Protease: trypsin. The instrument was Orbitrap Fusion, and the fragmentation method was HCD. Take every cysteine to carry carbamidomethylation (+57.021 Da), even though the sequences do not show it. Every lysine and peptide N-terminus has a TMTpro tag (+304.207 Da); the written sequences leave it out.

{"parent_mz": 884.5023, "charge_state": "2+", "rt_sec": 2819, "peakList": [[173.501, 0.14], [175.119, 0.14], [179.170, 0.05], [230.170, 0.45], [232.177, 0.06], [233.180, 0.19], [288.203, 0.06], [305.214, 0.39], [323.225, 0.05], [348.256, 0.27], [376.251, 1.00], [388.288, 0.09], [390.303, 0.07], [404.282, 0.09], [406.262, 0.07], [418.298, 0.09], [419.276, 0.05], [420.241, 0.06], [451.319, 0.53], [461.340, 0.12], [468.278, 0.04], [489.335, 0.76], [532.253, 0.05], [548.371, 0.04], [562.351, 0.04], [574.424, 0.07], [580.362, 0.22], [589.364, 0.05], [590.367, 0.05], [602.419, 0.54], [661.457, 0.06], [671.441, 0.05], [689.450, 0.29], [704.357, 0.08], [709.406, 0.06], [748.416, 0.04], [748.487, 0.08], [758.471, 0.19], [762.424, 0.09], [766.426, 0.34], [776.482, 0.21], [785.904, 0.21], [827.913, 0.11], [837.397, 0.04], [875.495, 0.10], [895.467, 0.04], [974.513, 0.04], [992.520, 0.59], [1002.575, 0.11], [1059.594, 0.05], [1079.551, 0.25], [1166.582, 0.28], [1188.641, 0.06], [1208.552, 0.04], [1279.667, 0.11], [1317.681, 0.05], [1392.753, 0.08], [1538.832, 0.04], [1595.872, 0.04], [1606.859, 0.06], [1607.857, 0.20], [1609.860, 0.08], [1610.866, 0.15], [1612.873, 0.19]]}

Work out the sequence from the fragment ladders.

In neutral form, the 2+ precursor at m/z 884.5023 has a mass of 1766.990 Da.

y fragments, read from the C-terminus, starting with one water and one proton (19.018):
y1 451.319: +432.301 = K(+304.21)
y2 580.362: +129.043 = E
y3 709.406: +129.044 = E
y4 766.426: +57.020 = G
y5 895.467: +129.041 = E
y6 992.520: +97.053 = P
y7 1079.551: +87.031 = S
y8 1166.582: +87.031 = S
y9 1279.667: +113.085 = L/I
y10 1392.753: +113.086 = L/I
From the last y ion up to MH+: 375.24 = A with the terminal +304.21

In the b series, reading runs from the N-terminus and begins at a proton (1.007):
b1 376.251: +375.244 = A with the terminal +304.21
b2 489.335: +113.084 = L/I
b3 602.419: +113.084 = L/I
b4 689.450: +87.031 = S
b5 776.482: +87.032 = S
b7 1002.575: +226.093 = a gap, perhaps E + P
b8 1059.594: +57.019 = G
b9 1188.641: +129.047 = E
b10 1317.681: +129.040 = E
Difference between MH+ less water and the last b ion: 432.31 = K(+304.21)

Matched peptide: ALLSSPEGEEK. Calculated mass: 1766.991 Da. The steps do not tell L from I, so the letters chosen there are not shown by the ladders.

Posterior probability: 99%
Annotated peaks:
y1 451.32
y2 580.36
y3 709.41
y4 766.43
y5 895.47
y6 992.52
y7 1079.55
y8 1166.58
y9 1279.67
y10 1392.75
b1 376.25
b2 489.34
b3 602.42
b4 689.45
b5 776.48
b7 1002.58
b8 1059.59
b9 1188.64
b10 1317.68
y2-H2O 562.35
y4-H2O 748.42
y6-H2O 974.51
b4-H2O 671.44
b5-H2O 758.47
a1 348.26
a2 461.34
a3 574.42
a4 661.46
a5 748.49
precursor-H2O++ 875.50
intact tag 305.21